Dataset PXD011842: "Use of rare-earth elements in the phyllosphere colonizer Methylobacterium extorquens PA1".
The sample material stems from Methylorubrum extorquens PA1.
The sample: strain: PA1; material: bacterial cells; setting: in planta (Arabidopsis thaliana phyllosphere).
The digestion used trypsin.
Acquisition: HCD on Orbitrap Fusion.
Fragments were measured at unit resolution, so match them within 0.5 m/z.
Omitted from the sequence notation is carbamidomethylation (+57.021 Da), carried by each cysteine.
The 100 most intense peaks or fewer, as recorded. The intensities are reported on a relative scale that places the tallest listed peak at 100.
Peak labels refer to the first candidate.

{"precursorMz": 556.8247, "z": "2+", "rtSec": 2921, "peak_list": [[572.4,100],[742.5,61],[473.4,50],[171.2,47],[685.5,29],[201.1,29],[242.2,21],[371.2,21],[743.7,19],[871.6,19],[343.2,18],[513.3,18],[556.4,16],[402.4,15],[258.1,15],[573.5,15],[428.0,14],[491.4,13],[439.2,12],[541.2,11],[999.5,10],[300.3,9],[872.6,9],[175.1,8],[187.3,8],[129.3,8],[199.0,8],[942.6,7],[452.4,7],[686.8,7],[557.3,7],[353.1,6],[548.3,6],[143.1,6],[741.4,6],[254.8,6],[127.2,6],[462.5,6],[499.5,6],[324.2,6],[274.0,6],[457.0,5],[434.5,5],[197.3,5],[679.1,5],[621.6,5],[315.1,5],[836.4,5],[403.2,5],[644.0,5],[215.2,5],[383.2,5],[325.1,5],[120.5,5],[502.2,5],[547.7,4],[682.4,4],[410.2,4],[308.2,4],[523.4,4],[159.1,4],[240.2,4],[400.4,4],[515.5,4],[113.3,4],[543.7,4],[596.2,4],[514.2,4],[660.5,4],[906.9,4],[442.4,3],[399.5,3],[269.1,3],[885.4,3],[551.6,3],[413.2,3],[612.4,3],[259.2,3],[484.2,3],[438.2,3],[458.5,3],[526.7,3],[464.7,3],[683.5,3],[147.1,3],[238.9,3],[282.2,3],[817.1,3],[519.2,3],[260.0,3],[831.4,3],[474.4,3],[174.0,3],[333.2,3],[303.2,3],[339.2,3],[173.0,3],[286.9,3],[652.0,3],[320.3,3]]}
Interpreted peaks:
- a2, 143.1
- b2, 171.2
- y1, 175.1
- b3, 242.2
- a4 or y6++, 343.2
- b4, 371.2
- y3, 402.4
- y3 isotope, 403.2
- b5-H2O, 410.2
- y4, 473.4
- y4 isotope, 474.4
- y10-H2O++, 491.4
- a6, 513.3
- b6-H2O, 523.4
- b6, 541.2
- y5, 572.4
- y5 isotope, 573.5
- y6, 685.5
- y7, 742.5
- y7 isotope, 743.7
- y8, 871.6
- y8 isotope, 872.6
- y9, 942.6
- y10, 999.5
Peptide: LGAEGIVAQVR (confidence 99%)
Mods: none
Elemental formula: C48H85N15O15
Mass error: -0.1 ppm
Cleavages seen: 9 of 10
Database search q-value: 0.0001
From protein: Formate dehydrogenase (KEC54_25360, A0AAX3WHX1)
Taxon: Methylorubrum extorquens
Order not fixed by the main ion series: Q9-V10